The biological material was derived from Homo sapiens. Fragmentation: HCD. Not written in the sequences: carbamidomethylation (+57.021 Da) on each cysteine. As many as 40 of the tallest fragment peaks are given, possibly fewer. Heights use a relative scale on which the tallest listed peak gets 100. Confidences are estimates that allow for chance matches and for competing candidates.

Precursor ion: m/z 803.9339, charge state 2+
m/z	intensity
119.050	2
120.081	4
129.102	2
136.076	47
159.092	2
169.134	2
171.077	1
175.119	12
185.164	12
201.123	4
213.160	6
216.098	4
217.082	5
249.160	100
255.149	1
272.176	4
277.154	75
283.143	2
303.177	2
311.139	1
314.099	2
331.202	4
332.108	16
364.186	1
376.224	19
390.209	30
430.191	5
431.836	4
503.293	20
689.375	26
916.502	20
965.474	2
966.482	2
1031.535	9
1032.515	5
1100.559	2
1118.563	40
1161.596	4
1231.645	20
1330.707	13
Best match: YIVISDNLWISQR
Match probability: 0.99
Also possible: nothing close
Molecular formula: C74H115N19O21
Mass error: +1.1 ppm
Share of listed intensity explained: 88%
Cleavages seen: 10 of 12
From protein: Beta-Ala-His dipeptidase (CNDP1, Q96KN2)
Residues: 223-235
Species: Homo sapiens
Precursor neutral mass: 1605.853 Da
Identified fragments:
ion	m/z
immonium Y	136.076
immonium W	159.092
y1	175.119
internal-IV-CO	185.164
internal-IS	201.123
internal-IV	213.160
internal-SQ	216.098
a2	249.160
b2	277.154
y2	303.177
b3	376.224
y3	390.209
internal-ISDN	430.191
y4	503.293
y5	689.375
y7	916.502
y8	1031.535
y9-H2O	1100.559
y9	1118.563
y10	1231.645
y11	1330.707